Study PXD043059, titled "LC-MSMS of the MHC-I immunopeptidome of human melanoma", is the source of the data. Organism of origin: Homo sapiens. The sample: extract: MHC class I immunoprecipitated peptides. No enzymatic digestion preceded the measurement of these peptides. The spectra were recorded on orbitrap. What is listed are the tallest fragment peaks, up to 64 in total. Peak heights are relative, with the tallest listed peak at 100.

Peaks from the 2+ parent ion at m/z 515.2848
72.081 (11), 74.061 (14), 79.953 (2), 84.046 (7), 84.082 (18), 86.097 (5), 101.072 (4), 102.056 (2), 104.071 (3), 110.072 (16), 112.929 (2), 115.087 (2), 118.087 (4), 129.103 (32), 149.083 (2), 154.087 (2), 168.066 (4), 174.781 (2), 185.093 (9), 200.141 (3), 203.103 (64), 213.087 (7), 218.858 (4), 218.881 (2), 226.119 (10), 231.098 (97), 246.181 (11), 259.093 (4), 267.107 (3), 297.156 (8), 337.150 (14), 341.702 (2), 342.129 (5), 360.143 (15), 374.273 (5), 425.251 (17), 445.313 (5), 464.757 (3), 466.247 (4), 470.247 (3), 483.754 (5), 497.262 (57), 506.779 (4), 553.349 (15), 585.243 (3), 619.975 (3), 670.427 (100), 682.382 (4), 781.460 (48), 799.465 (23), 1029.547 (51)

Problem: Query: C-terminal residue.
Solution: Valine (V).

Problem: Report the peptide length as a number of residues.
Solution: The peptide is 9 residues long.

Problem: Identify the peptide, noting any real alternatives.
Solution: TEEPQAKKV
Confidence: 0.99

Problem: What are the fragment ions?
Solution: y6 (670.427), b2 (231.098), a2 (203.103), y7-H2O (781.460), y7 (799.465), Imm-K-NH3 (84.082), internal PQAK (425.251), internal PQAKK (553.349), b3 (360.143), a1 (74.061), y2 (246.181), Imm-V (72.081), internal PQ (226.119), internal PQA (297.156), Imm-E-H2O (84.046), b2-H2O (213.087), y3 (374.273), b3-H2O (342.129), y4 (445.313), Imm-Q (101.072), precursor-NH3²⁺ (506.779), y1 (118.087), internal EE (259.093), b5 (585.243), internal AK (200.141), y8²⁺ (464.757), Imm-E (102.056)

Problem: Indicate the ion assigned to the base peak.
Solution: m/z: 670.427 | Ion: y6 | Description: the last 6 residues (PQAKKV), charge 1+